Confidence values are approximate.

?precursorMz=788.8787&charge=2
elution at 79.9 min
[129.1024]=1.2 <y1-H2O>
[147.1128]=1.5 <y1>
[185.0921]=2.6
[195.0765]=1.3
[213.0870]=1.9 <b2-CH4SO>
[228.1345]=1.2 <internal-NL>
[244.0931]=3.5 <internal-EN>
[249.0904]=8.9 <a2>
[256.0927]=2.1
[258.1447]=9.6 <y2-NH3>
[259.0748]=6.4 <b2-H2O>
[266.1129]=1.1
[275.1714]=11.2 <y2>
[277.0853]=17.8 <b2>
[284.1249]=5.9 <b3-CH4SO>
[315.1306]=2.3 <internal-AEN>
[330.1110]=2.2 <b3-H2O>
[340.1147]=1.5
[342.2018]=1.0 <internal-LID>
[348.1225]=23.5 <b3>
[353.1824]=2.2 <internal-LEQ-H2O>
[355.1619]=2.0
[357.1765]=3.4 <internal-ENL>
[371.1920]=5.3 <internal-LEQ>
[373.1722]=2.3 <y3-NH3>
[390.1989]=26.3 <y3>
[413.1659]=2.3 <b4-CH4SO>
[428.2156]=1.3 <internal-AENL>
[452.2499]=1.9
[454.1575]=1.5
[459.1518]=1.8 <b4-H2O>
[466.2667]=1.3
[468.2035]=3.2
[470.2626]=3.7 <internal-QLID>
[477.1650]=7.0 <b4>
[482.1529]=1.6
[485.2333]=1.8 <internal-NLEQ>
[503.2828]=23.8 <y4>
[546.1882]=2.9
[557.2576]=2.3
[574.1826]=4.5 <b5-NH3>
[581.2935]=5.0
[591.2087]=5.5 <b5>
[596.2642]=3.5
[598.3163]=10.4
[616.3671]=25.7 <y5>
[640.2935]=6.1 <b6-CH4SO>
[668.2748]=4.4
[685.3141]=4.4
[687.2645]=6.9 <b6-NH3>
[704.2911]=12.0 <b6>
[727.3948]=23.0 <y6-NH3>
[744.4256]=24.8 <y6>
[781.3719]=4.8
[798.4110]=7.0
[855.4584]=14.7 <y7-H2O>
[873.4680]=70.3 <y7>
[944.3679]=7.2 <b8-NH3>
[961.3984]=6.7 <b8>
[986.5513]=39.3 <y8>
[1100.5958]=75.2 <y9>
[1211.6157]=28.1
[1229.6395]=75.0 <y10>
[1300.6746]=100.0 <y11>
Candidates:
1. M[Oxidation]EAENLEQLIDQK (99%)
PTMs: oxidation on M1 | Monoisotopic mass: 1575.7450 Da | Error: -1.4 ppm | Intensity explained: 88% | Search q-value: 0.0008 | Source protein: Laminin subunit gamma-1 (LAMC1, P11047) | Measured neutral mass: 1575.743 Da | Order not shown by the fragments: M1-E2

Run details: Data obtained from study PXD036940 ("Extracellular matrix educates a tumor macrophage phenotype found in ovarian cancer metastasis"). Taxon: Homo sapiens. The sample: clinical group: ovarian cancer metastasis; extract: ECM enrichment, urea solubilization, trypsin digest. Protein digestion was performed with trypsin. Measurements were performed with Q Exactive as the instrument.